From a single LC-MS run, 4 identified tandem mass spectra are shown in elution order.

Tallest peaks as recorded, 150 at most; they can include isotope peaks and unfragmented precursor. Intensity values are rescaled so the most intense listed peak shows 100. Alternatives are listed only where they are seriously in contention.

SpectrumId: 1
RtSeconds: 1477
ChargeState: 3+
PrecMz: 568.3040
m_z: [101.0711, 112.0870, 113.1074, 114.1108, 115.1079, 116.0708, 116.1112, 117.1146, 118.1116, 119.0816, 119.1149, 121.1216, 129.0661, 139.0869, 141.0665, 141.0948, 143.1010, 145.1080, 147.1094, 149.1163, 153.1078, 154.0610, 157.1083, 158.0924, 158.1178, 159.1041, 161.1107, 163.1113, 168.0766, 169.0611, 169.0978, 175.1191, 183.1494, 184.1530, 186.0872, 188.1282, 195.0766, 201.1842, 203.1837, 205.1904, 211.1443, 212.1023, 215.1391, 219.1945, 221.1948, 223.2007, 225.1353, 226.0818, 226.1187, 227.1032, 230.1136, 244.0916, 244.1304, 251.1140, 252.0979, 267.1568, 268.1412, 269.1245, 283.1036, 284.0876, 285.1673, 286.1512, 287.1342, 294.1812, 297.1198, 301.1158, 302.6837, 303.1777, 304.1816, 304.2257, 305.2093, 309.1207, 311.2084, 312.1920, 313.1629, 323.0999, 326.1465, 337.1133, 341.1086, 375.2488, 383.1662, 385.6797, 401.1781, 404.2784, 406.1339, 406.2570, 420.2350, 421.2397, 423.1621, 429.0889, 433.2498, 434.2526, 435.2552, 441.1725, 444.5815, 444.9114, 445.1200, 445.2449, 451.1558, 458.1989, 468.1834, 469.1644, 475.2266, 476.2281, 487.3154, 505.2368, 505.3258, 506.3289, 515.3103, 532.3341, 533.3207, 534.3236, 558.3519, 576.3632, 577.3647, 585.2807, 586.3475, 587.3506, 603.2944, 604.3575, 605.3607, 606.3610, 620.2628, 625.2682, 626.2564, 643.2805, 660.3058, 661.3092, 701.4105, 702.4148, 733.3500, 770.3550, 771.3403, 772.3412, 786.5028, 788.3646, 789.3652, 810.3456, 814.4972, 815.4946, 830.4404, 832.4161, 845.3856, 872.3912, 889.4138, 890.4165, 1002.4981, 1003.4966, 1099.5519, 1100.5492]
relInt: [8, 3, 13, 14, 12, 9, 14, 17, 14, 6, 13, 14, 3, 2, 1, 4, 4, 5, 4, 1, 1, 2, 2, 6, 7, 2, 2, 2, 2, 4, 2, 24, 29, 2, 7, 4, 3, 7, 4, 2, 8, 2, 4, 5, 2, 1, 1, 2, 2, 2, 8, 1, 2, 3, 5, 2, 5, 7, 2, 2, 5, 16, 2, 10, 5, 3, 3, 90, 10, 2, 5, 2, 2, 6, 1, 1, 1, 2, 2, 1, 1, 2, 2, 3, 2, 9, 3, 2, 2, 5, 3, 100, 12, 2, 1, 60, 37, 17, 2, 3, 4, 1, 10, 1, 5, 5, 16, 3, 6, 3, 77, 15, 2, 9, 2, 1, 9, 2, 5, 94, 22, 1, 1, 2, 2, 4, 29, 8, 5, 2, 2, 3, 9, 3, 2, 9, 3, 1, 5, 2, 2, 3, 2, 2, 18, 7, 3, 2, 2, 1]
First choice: (itraq8)-EVAPITQGQGDQR [almost certain]
Calculated mass: 1701.8953 Da; Error: -3.0 ppm; Residues the ladder does not order: G8-Q9, G10-D11
Matched peaks:
- 175.1191: y1
- 303.1777: y2
- 475.2266: y4
- 660.3058: y6
- 788.3646: y7
- 889.4138: y8
- 1002.4981: y9
- 1099.5519: y10
- 434.2526: b1
- 533.3207: b2
- 604.3575: b3
- 701.4105: b4
- 814.4972: b5
- 157.1083: y1-H2O
- 158.0924: y1-NH3
- 285.1673: y2-H2O
- 286.1512: y2-NH3
- 401.1781: y3-NH3
- 458.1989: y4-NH3
- 585.2807: y5-H2O
- 643.2805: y6-NH3
- 770.3550: y7-H2O
- 771.3403: y7-NH3
- 385.6797: y7-H2O²⁺
- 872.3912: y8-NH3
- 515.3103: b2-H2O
- 586.3475: b3-H2O
- 406.2570: a1
- 505.3258: a2
- 576.3632: a3
- 786.5028: a5
- 169.0978: AP internal
- 183.1494: PI-CO internal
- 186.0872: QG internal
- 211.1443: PI internal
- 212.1023: TQ-H2O internal
- 215.1391: IT internal
- 230.1136: TQ internal
- 244.0916: DQ internal
- 269.1245: TQG-H2O internal
- 287.1342: TQG internal
- 294.1812: PIT-H2O internal
- 301.1158: QGD internal
- 312.1920: PIT internal
- 101.0711: imm(Q)
- 112.0870: imm(R-NH3)
- 305.2093: whole tag
- 113.1074: reporter ion
- 114.1108: reporter ion
- 115.1079: reporter ion
- 116.1112: reporter ion
- 117.1146: reporter ion
- 118.1116: reporter ion
- 119.1149: reporter ion
- 121.1216: reporter ion
- 184.1530: PI-CO internal M+1
- 304.1816: y2 M+1
- 435.2552: b1 M+1
- 476.2281: y4 M+1
- 506.3289: a2 M+1
- 534.3236: b2 M+1
- 577.3647: a3 M+1
- 587.3506: b3-H2O M+1
- 605.3607: b3 M+1
- 606.3610: b3 M+2
- 661.3092: y6 M+1
- 702.4148: b4 M+1
- 772.3412: y7-NH3 M+1
- 789.3652: y7 M+1
- 815.4946: b5 M+1
- 890.4165: y8 M+1
- 1003.4966: y9 M+1
- 1100.5492: y10 M+1

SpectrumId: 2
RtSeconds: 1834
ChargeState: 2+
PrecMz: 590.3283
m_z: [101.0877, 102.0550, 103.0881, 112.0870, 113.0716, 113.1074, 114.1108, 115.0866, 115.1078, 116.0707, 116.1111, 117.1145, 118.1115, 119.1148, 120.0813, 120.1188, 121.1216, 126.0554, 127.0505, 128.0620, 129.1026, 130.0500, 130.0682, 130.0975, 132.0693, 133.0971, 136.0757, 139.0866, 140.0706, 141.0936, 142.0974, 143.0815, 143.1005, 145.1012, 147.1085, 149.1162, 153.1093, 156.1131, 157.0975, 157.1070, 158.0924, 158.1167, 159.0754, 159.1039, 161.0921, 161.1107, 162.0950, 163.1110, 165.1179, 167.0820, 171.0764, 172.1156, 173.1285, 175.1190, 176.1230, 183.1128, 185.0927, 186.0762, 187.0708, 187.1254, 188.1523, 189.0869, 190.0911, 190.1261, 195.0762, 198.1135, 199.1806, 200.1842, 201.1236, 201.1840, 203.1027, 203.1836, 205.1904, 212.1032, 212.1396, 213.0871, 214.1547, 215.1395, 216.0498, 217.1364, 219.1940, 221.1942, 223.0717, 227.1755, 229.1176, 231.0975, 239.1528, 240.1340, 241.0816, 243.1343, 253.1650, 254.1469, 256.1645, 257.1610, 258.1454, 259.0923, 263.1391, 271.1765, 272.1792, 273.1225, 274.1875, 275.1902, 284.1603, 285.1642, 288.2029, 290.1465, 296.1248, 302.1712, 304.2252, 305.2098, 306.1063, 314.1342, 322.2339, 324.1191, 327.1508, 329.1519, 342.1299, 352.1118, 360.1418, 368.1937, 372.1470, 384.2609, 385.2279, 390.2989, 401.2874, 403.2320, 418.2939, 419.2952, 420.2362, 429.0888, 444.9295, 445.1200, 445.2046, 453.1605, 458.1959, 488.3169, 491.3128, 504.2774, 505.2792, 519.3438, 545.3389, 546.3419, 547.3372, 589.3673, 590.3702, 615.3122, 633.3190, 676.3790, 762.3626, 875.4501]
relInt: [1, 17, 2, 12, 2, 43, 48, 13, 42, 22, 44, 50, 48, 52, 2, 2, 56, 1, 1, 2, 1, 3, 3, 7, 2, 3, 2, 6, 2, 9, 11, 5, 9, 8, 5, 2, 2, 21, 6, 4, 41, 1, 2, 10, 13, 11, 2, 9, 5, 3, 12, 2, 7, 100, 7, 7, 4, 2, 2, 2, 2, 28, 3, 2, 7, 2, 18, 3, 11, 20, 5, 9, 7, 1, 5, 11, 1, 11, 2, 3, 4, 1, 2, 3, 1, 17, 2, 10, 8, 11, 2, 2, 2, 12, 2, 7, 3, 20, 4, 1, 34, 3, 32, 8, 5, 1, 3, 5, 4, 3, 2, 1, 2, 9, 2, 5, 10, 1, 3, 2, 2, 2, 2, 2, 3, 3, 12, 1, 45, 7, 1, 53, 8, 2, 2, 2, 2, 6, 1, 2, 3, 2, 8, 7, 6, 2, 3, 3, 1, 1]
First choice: (itraq8)-LEETEVR [almost certain]
Calculated mass: 1178.6450 Da; Error: -2.5 ppm; Residues the ladder does not order: none
Matched peaks:
- 175.1190: y1
- 274.1875: y2
- 403.2320: y3
- 504.2774: y4
- 633.3190: y5
- 762.3626: y6
- 418.2939: b1
- 547.3372: b2
- 676.3790: b3
- 157.1070: y1-H2O
- 158.0924: y1-NH3
- 257.1610: y2-NH3
- 615.3122: y5-H2O
- 390.2989: a1
- 519.3438: a2
- 342.1299: EET-H2O internal
- 360.1418: EET internal
- 102.0550: imm(E)
- 112.0870: imm(R-NH3)
- 305.2098: whole tag
- 113.1074: reporter ion
- 114.1108: reporter ion
- 115.1078: reporter ion
- 116.1111: reporter ion
- 117.1145: reporter ion
- 118.1115: reporter ion
- 119.1148: reporter ion
- 120.1188: reporter ion
- 121.1216: reporter ion
- 176.1230: y1 M+1
- 275.1902: y2 M+1
- 419.2952: b1 M+1
- 505.2792: y4 M+1

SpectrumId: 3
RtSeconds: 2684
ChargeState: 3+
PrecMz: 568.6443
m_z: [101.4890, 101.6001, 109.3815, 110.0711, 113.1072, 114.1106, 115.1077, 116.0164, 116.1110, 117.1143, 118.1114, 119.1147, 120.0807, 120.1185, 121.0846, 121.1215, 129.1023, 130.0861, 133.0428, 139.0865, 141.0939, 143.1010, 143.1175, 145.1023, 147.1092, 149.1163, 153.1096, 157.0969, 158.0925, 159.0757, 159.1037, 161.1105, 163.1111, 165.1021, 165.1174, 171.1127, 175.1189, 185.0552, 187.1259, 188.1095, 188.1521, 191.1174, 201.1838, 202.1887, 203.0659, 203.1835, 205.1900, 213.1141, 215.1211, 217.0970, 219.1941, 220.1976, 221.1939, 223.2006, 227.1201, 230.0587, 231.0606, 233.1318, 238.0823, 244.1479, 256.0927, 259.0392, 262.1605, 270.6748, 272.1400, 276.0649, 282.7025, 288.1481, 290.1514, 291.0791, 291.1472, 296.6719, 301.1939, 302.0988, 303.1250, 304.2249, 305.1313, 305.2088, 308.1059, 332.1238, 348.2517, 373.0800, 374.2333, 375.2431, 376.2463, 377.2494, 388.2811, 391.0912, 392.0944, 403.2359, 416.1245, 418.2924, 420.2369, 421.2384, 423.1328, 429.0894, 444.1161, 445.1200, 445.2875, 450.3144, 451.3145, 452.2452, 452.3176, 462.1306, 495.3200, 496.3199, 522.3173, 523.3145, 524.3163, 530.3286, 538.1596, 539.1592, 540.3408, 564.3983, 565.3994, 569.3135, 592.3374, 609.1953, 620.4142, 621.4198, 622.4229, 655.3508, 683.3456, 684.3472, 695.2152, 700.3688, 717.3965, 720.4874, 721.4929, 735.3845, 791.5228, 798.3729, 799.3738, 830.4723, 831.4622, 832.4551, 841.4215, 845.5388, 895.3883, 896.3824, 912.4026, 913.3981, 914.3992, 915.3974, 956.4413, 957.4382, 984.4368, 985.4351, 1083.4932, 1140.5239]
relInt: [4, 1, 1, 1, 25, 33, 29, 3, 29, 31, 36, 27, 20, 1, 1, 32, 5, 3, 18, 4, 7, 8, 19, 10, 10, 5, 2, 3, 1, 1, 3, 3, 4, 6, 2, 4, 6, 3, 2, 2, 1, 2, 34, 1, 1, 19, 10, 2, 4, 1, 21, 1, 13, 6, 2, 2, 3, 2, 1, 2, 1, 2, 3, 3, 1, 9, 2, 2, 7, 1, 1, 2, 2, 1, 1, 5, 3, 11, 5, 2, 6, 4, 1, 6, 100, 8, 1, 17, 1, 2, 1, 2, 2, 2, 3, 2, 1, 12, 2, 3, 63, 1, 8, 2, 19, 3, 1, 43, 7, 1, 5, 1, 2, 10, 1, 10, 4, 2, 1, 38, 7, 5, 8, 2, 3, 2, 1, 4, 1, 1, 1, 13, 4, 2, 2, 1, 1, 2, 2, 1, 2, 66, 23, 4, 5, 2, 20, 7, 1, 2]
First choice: (itraq8)-AFC(cam)DDAVGLK(itraq8) [almost certain]
Calculated mass: 1702.9174 Da; Error: -3.7 ppm; Residues the ladder does not order: none
Matched peaks:
- 451.3145: y1
- 564.3983: y2
- 282.7025: y2²⁺
- 621.4198: y3
- 720.4874: y4
- 791.5228: y5
- 376.2463: b1
- 523.3145: b2
- 683.3456: b3
- 798.3729: b4
- 913.3981: b5
- 984.4368: b6
- 1083.4932: b7
- 1140.5239: b8
- 895.3883: b5-H2O
- 348.2517: a1
- 495.3200: a2
- 655.3508: a3
- 956.4413: a6
- 129.1023: VG-CO internal
- 143.1175: AV-CO internal
- 157.0969: VG internal
- 171.1127: AV internal
- 203.0659: DD-CO internal
- 231.0606: DD internal
- 276.0649: C(cam)D internal
- 302.0988: DDA internal
- 308.1059: FC(cam) internal
- 391.0912: C(cam)DD internal
- 423.1328: FC(cam)D internal
- 462.1306: C(cam)DDA internal
- 538.1596: FC(cam)DD internal
- 133.0428: imm(C(cam))
- 305.2088: whole tag
- 113.1072: reporter ion
- 114.1106: reporter ion
- 115.1077: reporter ion
- 116.1110: reporter ion
- 117.1143: reporter ion
- 118.1114: reporter ion
- 119.1147: reporter ion
- 120.1185: reporter ion
- 121.1215: reporter ion
- 377.2494: b1 M+1
- 392.0944: C(cam)DD internal M+1
- 452.3176: y1 M+1
- 496.3199: a2 M+1
- 524.3163: b2 M+1
- 539.1592: FC(cam)DD internal M+1
- 565.3994: y2 M+1
- 622.4229: y3 M+1
- 684.3472: b3 M+1
- 721.4929: y4 M+1
- 799.3738: b4 M+1
- 896.3824: b5-H2O M+1
- 914.3992: b5 M+1
- 915.3974: b5 M+2
- 957.4382: a6 M+1
- 985.4351: b6 M+1

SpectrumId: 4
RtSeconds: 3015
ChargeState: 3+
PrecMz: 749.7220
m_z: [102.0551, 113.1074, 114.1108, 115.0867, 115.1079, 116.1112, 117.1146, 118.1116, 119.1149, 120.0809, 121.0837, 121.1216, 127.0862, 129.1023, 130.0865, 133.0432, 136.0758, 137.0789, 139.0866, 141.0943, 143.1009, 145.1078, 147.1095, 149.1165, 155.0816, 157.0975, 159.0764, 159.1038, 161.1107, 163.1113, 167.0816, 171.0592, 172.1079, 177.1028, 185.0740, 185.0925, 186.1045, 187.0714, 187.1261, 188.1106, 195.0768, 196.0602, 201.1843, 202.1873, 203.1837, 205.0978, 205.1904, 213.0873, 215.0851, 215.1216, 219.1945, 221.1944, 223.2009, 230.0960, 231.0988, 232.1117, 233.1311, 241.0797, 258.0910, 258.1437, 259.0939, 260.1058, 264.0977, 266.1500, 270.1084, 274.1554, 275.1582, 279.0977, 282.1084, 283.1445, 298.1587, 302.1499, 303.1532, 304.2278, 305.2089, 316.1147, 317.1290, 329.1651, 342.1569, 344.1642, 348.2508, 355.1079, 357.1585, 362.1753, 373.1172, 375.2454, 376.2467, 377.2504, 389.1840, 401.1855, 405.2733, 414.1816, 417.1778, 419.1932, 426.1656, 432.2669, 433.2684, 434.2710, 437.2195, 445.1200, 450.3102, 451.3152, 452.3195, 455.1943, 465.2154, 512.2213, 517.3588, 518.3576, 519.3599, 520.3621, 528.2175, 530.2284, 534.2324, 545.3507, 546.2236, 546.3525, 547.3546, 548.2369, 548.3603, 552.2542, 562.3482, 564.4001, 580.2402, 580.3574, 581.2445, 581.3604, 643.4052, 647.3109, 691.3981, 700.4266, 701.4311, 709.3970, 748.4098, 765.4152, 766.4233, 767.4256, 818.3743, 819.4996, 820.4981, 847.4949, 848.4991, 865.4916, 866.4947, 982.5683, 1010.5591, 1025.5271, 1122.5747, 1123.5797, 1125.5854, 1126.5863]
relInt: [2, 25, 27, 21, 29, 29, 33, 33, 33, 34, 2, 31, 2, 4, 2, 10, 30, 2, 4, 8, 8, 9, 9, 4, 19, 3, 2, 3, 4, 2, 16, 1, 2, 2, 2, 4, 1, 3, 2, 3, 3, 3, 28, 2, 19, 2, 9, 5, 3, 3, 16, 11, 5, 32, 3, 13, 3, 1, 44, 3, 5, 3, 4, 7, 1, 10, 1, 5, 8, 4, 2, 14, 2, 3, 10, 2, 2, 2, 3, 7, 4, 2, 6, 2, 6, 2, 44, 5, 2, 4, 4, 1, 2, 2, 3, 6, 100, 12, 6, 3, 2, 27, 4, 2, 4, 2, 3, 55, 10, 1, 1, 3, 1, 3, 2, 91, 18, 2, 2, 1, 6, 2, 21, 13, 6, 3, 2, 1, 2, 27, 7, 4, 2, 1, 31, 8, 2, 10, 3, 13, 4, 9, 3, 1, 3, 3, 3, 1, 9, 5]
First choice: (itraq8)-AGLPGFYDPC(cam)VGEEK(itraq8) [almost certain]
Calculated mass: 2246.1503 Da; Error: -2.7 ppm; Residues the ladder does not order: none
Matched peaks:
- 451.3152: y1
- 580.3574: y2
- 709.3970: y3
- 766.4233: y4
- 865.4916: y5
- 1025.5271: y6
- 1122.5747: y7
- 376.2467: b1
- 433.2684: b2
- 546.3525: b3
- 643.4052: b4
- 700.4266: b5
- 847.4949: b6
- 1010.5591: b7
- 1125.5854: b8
- 562.3482: y2-H2O
- 691.3981: y3-H2O
- 748.4098: y4-H2O
- 348.2508: a1
- 405.2733: a2
- 518.3576: a3
- 819.4996: a6
- 982.5683: a7
- 127.0862: PG-CO internal
- 129.1023: VG-CO internal
- 155.0816: PG internal
- 157.0975: VG internal
- 159.0764: GE-CO internal
- 177.1028: GF-CO internal
- 185.0925: DP-CO internal
- 187.0714: GE internal
- 205.0978: GF internal
- 213.0873: DP internal
- 230.0960: PC(cam)-CO internal
- 231.0988: EE-CO internal
- 232.1117: C(cam)V-CO internal
- 241.0797: EE-H2O internal
- 258.0910: PC(cam) internal
- 259.0939: EE internal
- 260.1058: C(cam)V internal
- 279.0977: YD internal
- 302.1499: PGF internal
- 316.1147: GEE internal
- 317.1290: C(cam)VG internal
- 357.1585: PC(cam)V internal
- 373.1172: DPC(cam) internal
- 414.1816: PC(cam)VG internal
- 426.1656: FYD internal
- 465.2154: PGFY internal
- 580.2402: PGFYD internal
- 102.0551: imm(E)
- 133.0432: imm(C(cam))
- 136.0758: imm(Y)
- 305.2089: whole tag
- 113.1074: reporter ion
- 114.1108: reporter ion
- 115.1079: reporter ion
- 116.1112: reporter ion
- 117.1146: reporter ion
- 118.1116: reporter ion
- 119.1149: reporter ion
- 121.1216: reporter ion
- 137.0789: imm(Y) M+1
- 303.1532: PGF internal M+1
- 377.2504: b1 M+1
- 434.2710: b2 M+1
- 452.3195: y1 M+1
- 519.3599: a3 M+1
- 520.3621: a3 M+2
- 547.3546: b3 M+1
- 548.3603: b3 M+2
- 581.2445: PGFYD internal M+1
- 581.3604: y2 M+1
- 701.4311: b5 M+1
- 767.4256: y4 M+1
- 820.4981: a6 M+1
- 848.4991: b6 M+1
- 866.4947: y5 M+1
- 1123.5797: y7 M+1
- 1126.5863: b8 M+1

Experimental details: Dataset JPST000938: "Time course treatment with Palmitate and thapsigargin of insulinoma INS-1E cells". Origin (species): Rattus rattus. Recorded for this sample: material: INS-1E insulinoma cells; strain: INS-1E. Proteins were digested with trypsin. Mass spectrometer: LTQ Orbitrap Velos. Fragmentation method: HCD.